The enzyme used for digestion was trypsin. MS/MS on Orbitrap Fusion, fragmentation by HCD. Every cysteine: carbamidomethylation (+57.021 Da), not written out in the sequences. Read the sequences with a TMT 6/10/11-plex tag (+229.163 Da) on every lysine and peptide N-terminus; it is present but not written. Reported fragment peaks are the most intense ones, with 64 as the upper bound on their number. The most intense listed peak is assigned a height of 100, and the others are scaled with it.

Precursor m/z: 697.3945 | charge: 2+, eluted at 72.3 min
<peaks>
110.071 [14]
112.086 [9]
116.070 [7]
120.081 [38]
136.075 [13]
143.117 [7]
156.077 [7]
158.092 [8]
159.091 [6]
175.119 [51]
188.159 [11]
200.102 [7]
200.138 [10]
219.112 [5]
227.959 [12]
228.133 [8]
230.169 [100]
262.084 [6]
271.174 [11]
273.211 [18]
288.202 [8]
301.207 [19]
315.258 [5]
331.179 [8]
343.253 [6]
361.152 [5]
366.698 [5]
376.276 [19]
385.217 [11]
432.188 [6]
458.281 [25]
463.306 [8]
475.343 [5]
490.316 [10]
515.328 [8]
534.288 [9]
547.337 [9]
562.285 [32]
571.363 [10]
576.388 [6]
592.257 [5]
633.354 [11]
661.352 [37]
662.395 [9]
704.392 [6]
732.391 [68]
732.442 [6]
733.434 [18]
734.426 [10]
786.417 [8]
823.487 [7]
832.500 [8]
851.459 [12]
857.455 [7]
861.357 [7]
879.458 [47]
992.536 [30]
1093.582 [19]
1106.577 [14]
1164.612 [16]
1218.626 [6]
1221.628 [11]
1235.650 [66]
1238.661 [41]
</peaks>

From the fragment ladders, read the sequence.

A neutral mass of 1392.774 Da follows from the precursor at m/z 697.3945 with charge 2+.

y ladder, read from the C-terminal end, beginning with water plus a proton (19.018):
y1 175.119: +156.101 = R
y2 288.202: +113.083 = L/I
y4 515.328: +227.126 = a gap (could be A + R, or L/I + N, or Q + V, in either order)
y5 662.395: +147.067 = F
y6 733.434: +71.039 = A
y7 832.500: +99.066 = V
y9 1093.582: +261.082 = a gap (could be C(+57.02) + T, or M(+15.99) + N, in either order)
What is left from the last y ion to MH+: 300.20 = A with the terminal +229.16

b-ion series, N-terminus onward, starting at 1.007 (a proton):
b1 301.207: +300.200 = A with the terminal +229.16
b3 562.285: +261.078 = a gap (could be C(+57.02) + T, or M(+15.99) + N, in either order)
b4 661.352: +99.067 = V
b5 732.391: +71.039 = A
b6 879.458: +147.067 = F
b7 992.536: +113.078 = L/I
b8 1106.577: +114.041 = N
Last b ion to whole peptide (MH+, less water): 269.19 = a gap (could be L/I + R, in either order)

Result: A[gap 261.078]VAFLNLR, incomplete where a mass is shown. I and L are not distinguished.

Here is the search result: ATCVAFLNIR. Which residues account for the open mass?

261.078 Da is TC[+57.0215], whose residues add up to 261.078.
Peptide mass: 1392.775 Da (calculated).

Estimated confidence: 0.99
Annotation: imm(R-NH3) (112.09) | imm(F) (120.08) | y1-NH3 (158.09) | y1 (175.12) | int LN-CO (200.14) | int AF (219.11) | int LN (228.13) | intact tag (230.17) | int TC (262.08) | y2-NH3 (271.17) | a1 (273.21) | y2 (288.20) | b1 (301.21) | int TCV (361.15) | y3-NH3 (385.22) | int TCVA (432.19) | y4 (515.33) | a3 (534.29) | b3 (562.29) | a4 (633.35) | b4 (661.35) | y5 (662.40) | a5 (704.39) | b5 (732.39) | y6 (733.43) | y7 (832.50) | a6 (851.46) | b6 (879.46) | b7 (992.54) | y9 (1093.58) | b8 (1106.58)